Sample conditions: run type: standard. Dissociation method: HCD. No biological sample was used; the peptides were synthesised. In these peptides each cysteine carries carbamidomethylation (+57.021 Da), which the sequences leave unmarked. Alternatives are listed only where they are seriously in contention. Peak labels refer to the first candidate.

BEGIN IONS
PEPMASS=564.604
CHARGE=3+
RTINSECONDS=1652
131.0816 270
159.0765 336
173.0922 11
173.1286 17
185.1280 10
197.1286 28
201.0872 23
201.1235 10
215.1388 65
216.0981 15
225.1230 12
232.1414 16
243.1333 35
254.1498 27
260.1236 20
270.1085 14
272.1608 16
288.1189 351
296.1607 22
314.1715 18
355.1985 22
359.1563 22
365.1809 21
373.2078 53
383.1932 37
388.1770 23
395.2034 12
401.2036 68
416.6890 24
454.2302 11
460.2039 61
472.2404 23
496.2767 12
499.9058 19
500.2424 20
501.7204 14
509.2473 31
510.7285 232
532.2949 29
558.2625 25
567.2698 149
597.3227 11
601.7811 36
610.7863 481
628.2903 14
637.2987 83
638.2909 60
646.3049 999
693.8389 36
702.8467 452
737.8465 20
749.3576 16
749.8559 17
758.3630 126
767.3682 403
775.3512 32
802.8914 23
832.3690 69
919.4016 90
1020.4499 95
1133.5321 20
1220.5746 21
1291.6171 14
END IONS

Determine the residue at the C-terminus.
Arginine, i.e. R.

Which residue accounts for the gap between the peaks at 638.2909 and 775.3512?
The match is histidine (H): gap 137.0603, residue mass 137.0589.

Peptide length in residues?
Residue count: 16.

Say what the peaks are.
232.1414  y2 +GR
395.2034  y3 +Y
509.2473  y4 +N
638.2909  y5 +E
775.3512  y6 +H
388.1770  y6++
832.3690  y7 +G
416.6890  y7++
919.4016  y8 +S
460.2039  y8++
1020.4499  y9 +T
510.7285  y9++
1133.5321  y10 +L
567.2698  y10++
1220.5746  y11 +S
610.7863  y11++
646.3049  y12++ +A
702.8467  y13++ +I
767.3682  y14++ +E
802.8914  y15++ +A
159.0765  b2 +SA
288.1189  b3 +E
401.2036  b4 +I
472.2404  b5 +A
501.7204  y9-H2O++
558.2625  y10-H2O++
601.7811  y11-H2O++
637.2987  y12-H2O++
693.8389  y13-H2O++
758.3630  y14-H2O++
270.1085  b3-H2O
383.1932  b4-H2O
454.2302  b5-H2O
131.0816  a2
260.1236  a3
373.2078  a4
173.0922  int AE-CO
173.1286  int SL-CO
185.1280  int IA
197.1286  int LT-H2O
201.0872  int AE
201.1235  int SL
215.1388  int LT
225.1230  int EI-H2O
243.1333  int EI
254.1498  int IAS-H2O
272.1608  int IAS
296.1607  int AEI-H2O
314.1715  int AEI

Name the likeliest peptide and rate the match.
SAEIASLTSGHENYGR
Probability: 0.99

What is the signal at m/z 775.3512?
At m/z 775.3512: y6, corresponding to the last 6 residues (HENYGR), charge 1+.

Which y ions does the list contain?
y2, y3, y4, y5, y6, y7, y8, y9, y10, y11, y12, y13, y14 and y15.

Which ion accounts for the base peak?
That peak, m/z 646.3049, is y12++: the last 12 residues (ASLTSGHENYGR), charge 2+.

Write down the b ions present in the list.
b2, b3, b4 and b5.